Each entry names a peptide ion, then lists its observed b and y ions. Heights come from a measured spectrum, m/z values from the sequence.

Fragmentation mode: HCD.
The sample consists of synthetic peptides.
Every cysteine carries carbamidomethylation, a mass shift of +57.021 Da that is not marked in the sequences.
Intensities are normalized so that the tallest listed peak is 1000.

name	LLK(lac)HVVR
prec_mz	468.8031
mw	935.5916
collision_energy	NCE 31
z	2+
# Peak m/z, norm. int., Ion
175.119, 643, y(1)
227.175, 199, b(2)
255.661, 113, y(4)++
274.187, 155, y(2)
332.213, 2, b(5)++
355.719, 509, y(5)++
373.256, 303, y(3)
412.261, 505, y(6)++
427.292, 113, b(3)
510.315, 822, y(4)
564.350, 28, b(4)
663.419, 44, b(5)
710.431, 1000, y(5)
762.487, 36, b(6)
823.515, 237, y(6)

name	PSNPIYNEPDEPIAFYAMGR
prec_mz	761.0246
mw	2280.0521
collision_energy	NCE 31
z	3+
# Peak m/z, norm. int., Ion
175.119, 320, y(1)
185.092, 62, b(2)
232.140, 86, y(2)
299.135, 192, b(3)
363.181, 188, y(3)
396.188, 213, b(4)
434.218, 313, y(4)
509.272, 278, b(5)
513.266, 279, y(9)++
597.281, 413, y(5)
635.300, 30, y(11)++
672.335, 186, b(6)
683.827, 13, y(12)++
744.350, 681, y(6)
786.378, 153, b(7)
815.387, 1000, y(7)
915.421, 164, b(8)
928.471, 248, y(8)
1025.524, 528, y(9)
1256.543, 193, b(11)
1269.593, 24, y(11)
1366.646, 95, y(12)
1495.689, 27, y(13)
1609.732, 24, y(14)

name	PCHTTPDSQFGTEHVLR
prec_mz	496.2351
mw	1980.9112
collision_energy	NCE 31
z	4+
# Peak m/z, norm. int., Ion
175.119, 270, y(1)
198.078, 55, b(3)++
248.602, 13, b(4)++
252.145, 13, y(6)+++
258.091, 55, b(2)
262.669, 66, y(4)++
288.203, 91, y(2)
299.126, 76, b(5)++
320.175, 84, y(8)+++
327.190, 8, y(5)++
377.714, 30, y(6)++
387.271, 73, y(3)
395.150, 164, b(3)
405.166, 38, b(7)++
406.225, 51, y(7)++
462.565, 101, y(12)+++
479.759, 103, y(8)++
496.248, 1000, y(13)+++
512.711, 14, b(9)++
524.330, 98, y(4)
543.788, 24, y(9)++
586.245, 2, b(10)++
587.304, 47, y(10)++
597.245, 74, b(5)
644.818, 55, y(11)++
653.373, 61, y(5)
693.344, 90, y(12)++
743.868, 7, y(13)++
754.421, 19, y(6)
809.325, 10, b(7)
811.442, 160, y(7)
896.357, 4, b(8)
958.510, 107, y(8)
1024.415, 4, b(9)
1086.569, 11, y(9)
1173.601, 19, y(10)
1288.628, 11, y(11)

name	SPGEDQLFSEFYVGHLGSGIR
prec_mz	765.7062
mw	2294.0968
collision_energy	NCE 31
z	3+
# Peak m/z, norm. int., Ion
175.119, 760, y(1)
185.092, 586, b(2)
242.114, 366, b(3)
288.203, 188, y(2)
345.224, 67, y(3)
370.214, 564, y(7)++
371.156, 245, b(4)
398.725, 141, y(8)++
432.257, 144, y(4)
448.259, 103, y(9)++
486.183, 115, b(5)
489.278, 545, y(5)
602.362, 362, y(6)
603.325, 148, y(11)++
711.362, 86, y(13)++
727.326, 57, b(7)
739.421, 221, y(7)
784.896, 260, y(14)++
796.442, 1000, y(8)
841.438, 242, y(15)++
874.394, 144, b(8)
895.511, 656, y(9)
961.426, 62, b(9)
1004.458, 120, b(19)++
1027.503, 61, y(18)++
1058.574, 500, y(10)
1090.469, 174, b(10)
1104.540, 22, y(20)++
1237.537, 139, b(11)
1334.685, 112, y(12)
1421.717, 95, y(13)
1556.690, 15, b(14)
1568.786, 33, y(14)
1693.749, 74, b(15)

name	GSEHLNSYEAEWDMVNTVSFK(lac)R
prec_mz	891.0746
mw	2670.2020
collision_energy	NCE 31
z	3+
# Peak m/z, norm. int., Ion
145.061, 22, b(2)
175.119, 484, y(1)
375.235, 127, y(2)
405.229, 28, y(6)++
411.162, 89, b(4)
509.217, 175, b(9)++
522.303, 77, y(3)
524.246, 158, b(5)
609.257, 33, b(11)++
609.336, 748, y(4)
638.289, 336, b(6)
708.404, 338, y(5)
759.810, 212, b(13)++
809.452, 357, y(6)
888.385, 262, b(8)
892.420, 683, y(14)++
923.495, 1000, y(7)
1017.427, 218, b(9)
1022.563, 874, y(8)
1075.460, 28, b(19)++
1088.464, 195, b(10)
1153.603, 249, y(9)
1217.507, 644, b(11)
1268.630, 224, y(10)
1454.710, 66, y(11)
1518.613, 19, b(13)
1649.654, 25, b(14)

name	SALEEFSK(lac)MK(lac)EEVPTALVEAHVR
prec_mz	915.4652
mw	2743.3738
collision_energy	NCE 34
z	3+
# Peak m/z, norm. int., Ion
159.076, 91, b(2)
175.119, 311, y(1)
272.160, 100, b(3)
274.187, 38, y(2)
401.203, 45, b(4)
411.246, 53, y(3)
482.283, 93, y(4)
498.285, 182, y(9)++
530.246, 36, b(5)
546.812, 119, y(10)++
611.326, 179, y(5)
677.314, 60, b(6)
710.394, 169, y(6)
823.478, 127, y(7)
894.516, 136, y(8)
995.563, 78, y(9)
1092.616, 1000, y(10)
1191.684, 70, y(11)
1320.727, 48, y(12)
1449.770, 68, y(13)
1649.886, 45, y(14)